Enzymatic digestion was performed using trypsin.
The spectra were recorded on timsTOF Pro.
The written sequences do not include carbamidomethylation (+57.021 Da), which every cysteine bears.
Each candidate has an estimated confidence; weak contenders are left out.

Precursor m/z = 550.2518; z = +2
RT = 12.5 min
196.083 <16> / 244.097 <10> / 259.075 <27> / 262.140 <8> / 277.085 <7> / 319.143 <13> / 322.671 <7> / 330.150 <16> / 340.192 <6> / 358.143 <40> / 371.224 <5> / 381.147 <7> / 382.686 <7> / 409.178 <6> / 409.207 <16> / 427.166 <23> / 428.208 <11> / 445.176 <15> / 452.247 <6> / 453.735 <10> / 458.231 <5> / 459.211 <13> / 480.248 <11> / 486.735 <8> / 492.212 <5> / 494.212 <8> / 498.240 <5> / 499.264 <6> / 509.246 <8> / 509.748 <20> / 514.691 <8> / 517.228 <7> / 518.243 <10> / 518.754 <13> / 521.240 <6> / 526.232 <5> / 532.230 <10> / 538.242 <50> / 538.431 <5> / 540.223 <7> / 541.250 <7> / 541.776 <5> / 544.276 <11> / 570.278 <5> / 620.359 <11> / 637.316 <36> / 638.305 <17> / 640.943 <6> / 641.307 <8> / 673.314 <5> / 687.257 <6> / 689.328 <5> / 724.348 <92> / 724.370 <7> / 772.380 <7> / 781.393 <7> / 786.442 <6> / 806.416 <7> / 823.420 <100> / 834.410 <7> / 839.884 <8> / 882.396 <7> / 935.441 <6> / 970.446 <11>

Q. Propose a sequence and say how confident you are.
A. EM(+15.99)VSVEFDK
Match probability: 0.99

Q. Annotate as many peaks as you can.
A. 259.075 is b2-H2O | 262.140 is y2 | 277.085 is b2 | 358.143 is b3-H2O | 409.207 is y3 | 445.176 is b4-H2O | 538.242 is y4 | 541.250 is prec-H2O²⁺ | 637.316 is y5 | 724.348 is y6 | 823.420 is y7 | 970.446 is y8

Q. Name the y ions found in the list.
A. y2, y3, y4, y5, y6, y7 and y8.